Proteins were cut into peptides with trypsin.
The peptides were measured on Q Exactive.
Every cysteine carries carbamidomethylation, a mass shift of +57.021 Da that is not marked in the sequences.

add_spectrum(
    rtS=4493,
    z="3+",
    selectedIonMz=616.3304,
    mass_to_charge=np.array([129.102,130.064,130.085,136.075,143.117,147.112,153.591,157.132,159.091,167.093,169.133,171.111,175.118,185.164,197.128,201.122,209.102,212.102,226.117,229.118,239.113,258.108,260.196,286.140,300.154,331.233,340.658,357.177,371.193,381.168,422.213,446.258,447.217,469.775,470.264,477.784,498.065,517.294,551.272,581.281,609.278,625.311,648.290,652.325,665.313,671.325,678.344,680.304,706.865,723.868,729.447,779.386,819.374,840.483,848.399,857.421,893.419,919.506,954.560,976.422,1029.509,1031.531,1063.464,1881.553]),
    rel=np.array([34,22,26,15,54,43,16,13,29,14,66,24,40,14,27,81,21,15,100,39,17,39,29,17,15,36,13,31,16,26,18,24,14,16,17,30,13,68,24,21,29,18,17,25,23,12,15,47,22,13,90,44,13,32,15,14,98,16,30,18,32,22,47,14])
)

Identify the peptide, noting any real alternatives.
VEWGHAVNPQLVADALK
Confidence: 0.99

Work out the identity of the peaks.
{"y1-H2O": 129.10, "y1-NH3": 130.09, "int. AV-CO": 143.12, "y1": 147.11, "imm W": 159.09, "int. AV": 171.11, "a2": 201.12, "int. HA": 209.10, "int. NP": 212.10, "int. PQ": 226.12, "b2": 229.12, "int. ADA": 258.11, "y2": 260.20, "int. VAD": 286.14, "int. DAL": 300.15, "y3": 331.23, "b6++": 340.66, "int. VADA": 357.18, "int. ADAL": 371.19, "int. WGH": 381.17, "int. HAVN": 422.21, "y4": 446.26, "b8++": 447.22, "y9++": 477.78, "y5": 517.29, "a5": 581.28, "b5": 609.28, "b6": 680.30, "y7": 729.45, "b7": 779.39, "y8-NH3": 840.48, "b8": 893.42, "y9": 954.56}

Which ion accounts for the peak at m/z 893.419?
mz=893.419; ion=b8; description=the first 8 residues (VEWGHAVN), charge 1+

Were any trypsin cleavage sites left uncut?
Zero.

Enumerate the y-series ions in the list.
y1, y2, y3, y4, y5, y7 and y9.